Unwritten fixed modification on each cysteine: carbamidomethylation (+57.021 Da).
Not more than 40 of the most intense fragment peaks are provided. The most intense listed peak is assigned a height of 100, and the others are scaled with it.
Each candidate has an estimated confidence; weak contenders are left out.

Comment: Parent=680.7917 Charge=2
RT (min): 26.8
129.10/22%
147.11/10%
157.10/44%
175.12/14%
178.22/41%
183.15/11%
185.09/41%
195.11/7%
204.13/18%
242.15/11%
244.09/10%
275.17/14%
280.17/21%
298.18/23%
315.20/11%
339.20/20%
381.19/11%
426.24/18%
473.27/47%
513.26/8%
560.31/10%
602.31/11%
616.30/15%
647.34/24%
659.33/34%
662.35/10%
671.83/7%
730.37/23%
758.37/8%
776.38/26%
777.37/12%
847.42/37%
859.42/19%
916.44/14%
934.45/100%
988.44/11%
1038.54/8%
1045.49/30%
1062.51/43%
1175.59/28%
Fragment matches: 175.12 -> y1 +R; 602.31 -> y5; 659.33 -> y6 +G; 730.37 -> y7 +A; 859.42 -> y8 +E; 988.44 -> y9 +E; 244.09 -> b3 +AGD
Suggested sequence: AGDEEEAGPGLCR (fairly high)
Modifications: only the fixed ones; Share of listed intensity explained: 14%; Bonds covered: 7 of 12; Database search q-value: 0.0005; Protein: ATP-sensitive inward rectifier potassium channel 14 (KCNJ14, Q9UNX9); Residues: 21-33; Organism: Homo sapiens; Precursor neutral mass: 1359.569 Da; Order taken from the database: A1-D3, P9-C12

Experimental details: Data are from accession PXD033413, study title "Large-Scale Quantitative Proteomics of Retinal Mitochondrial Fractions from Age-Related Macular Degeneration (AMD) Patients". The sample originates from Homo sapiens. Conditions of this sample: material: retinal pigment epithelium, organelle-enriched fraction; clinical group: early AMD (Minnesota Grading System stage 2). The proteins had been digested by trypsin. The instrument in this experiment was Orbitrap Fusion Lumos.